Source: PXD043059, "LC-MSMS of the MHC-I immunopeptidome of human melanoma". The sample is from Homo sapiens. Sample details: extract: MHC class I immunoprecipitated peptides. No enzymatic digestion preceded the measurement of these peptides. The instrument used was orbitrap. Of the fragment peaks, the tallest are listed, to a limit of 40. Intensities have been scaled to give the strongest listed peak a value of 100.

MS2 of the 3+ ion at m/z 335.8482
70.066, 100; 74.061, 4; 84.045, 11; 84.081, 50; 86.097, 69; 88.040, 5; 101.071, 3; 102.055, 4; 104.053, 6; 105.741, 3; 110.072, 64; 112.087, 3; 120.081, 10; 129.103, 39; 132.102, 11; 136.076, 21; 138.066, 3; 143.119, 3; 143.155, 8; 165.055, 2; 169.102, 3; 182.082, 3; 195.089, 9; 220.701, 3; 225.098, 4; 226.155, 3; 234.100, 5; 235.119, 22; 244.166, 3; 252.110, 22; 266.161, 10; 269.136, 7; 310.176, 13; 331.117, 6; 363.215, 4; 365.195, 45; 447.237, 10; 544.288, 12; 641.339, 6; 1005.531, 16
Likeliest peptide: HGGIPPHKY
Assignment confidence: almost certain, 99%
Formula: C47H68N14O11; Calculated mass: 1004.5192 Da; Precursor mass error: +3.5 ppm; Matched intensity: 77%; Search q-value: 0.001; Protein match: Ubiquitin carboxyl-terminal hydrolase 20 (USP20, Q9Y2K6); Residues: 738-746; Species: Homo sapiens; Observed mass: 1004.523 Da
Annotated peaks: Imm-P = 70.066, Imm-L/I = 86.097, Imm-H = 110.072, Imm-K-NH3 = 84.081, b(4) = 365.195, b(3) = 252.110, int(PH) = 235.119, Imm-Y = 136.076, p = 1005.531, y(2) = 310.176, y(4) = 544.288, y(3) = 447.237, int(HK) = 266.161, b(2) = 195.089, y(5) = 641.339, b(3)-H2O = 234.100, int(PHK) = 363.215, y(1) = 182.082